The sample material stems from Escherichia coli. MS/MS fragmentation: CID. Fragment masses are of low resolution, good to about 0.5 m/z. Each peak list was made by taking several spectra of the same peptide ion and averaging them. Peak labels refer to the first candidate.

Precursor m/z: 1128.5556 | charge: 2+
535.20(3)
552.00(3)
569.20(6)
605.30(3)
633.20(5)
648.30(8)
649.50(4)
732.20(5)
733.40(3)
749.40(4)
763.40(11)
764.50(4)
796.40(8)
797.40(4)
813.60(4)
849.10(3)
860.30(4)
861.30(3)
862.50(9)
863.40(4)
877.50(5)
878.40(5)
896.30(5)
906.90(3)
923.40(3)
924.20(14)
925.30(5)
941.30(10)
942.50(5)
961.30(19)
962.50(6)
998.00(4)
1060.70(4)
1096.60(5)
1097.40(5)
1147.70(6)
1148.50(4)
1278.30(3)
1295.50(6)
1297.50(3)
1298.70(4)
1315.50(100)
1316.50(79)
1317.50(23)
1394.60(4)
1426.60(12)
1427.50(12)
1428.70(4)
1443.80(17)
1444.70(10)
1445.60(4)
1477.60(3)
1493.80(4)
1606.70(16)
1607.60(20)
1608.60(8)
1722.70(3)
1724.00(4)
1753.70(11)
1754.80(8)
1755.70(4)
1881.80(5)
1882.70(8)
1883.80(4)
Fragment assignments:
535.20,y4+
648.30,y5+ +L
763.40,y6+ +D
862.50,y7+ +V
961.30,y8+ +V
1315.50,y12+
1443.80,y13+ +Q
1606.70,y14+ +Y
1753.70,y15+ +F
877.50,y15++
1881.80,y17+ +GA
998.00,y18++ +I
941.30,b8+
1295.50,b12+
1394.60,b13+ +V
1493.80,b14+ +V
1297.50,y12-H2O+
1298.70,y12-NH3+
1426.60,y13-NH3+
633.20,b6-NH3+
796.40,b7-NH3+
923.40,b8-H2O+
924.20,b8-NH3+
764.50,y6+ isotope
797.40,b7-NH3+ isotope
863.40,y7+ isotope
925.30,b8-NH3+ isotope
1316.50,y12+ isotope
1427.50,y13-NH3+ isotope
1444.70,y13+ isotope
1607.60,y14+ isotope
1754.80,y15+ isotope
Candidate sequences:
* NM[Oxidation]IGAFYQPASVVVDLDC[Carbamidomethyl]LK, probability 0.99
Modified residues: oxidation on M2 and carbamidomethylation on C18
Monoisotopic mass: 2255.0966 Da
Explained intensity: 73%
Cleavages seen: 11 of 19
Taxon: Escherichia coli
Order not shown by the fragments: N1-M2, G4-A5, P9-V12, D17-K20